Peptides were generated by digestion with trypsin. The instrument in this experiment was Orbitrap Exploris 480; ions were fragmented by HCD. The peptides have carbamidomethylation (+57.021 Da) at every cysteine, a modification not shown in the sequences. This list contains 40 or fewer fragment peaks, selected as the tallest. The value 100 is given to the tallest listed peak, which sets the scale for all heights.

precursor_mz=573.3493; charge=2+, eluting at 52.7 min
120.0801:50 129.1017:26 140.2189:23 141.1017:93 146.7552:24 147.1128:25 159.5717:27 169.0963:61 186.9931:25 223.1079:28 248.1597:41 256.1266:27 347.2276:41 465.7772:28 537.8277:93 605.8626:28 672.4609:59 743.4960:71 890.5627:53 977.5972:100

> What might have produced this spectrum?
1) APSFALLVVTK (99%)

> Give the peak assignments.
imm. F 120.0801 | y1-H2O+ 129.1017 | a2+ 141.1017 | y1+ 147.1128 | b2+ 169.0963 | y2+ 248.1597 | b3+ 256.1266 | y3+ 347.2276 | y10++ 537.8277 | y6+ 672.4609 | y7+ 743.4960 | y8+ 890.5627 | y9+ 977.5972

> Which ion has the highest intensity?
m/z 977.5972 is assigned as y9+, that is, the last 9 residues (SFALLVVTK), charge 1+.

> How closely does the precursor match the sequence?
The calculated m/z comes out at 573.3501, for an error of -1.4 ppm.

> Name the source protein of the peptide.
Piwi domain-containing protein (vsra-1, A0ACB0XJX6), residues 786 to 796.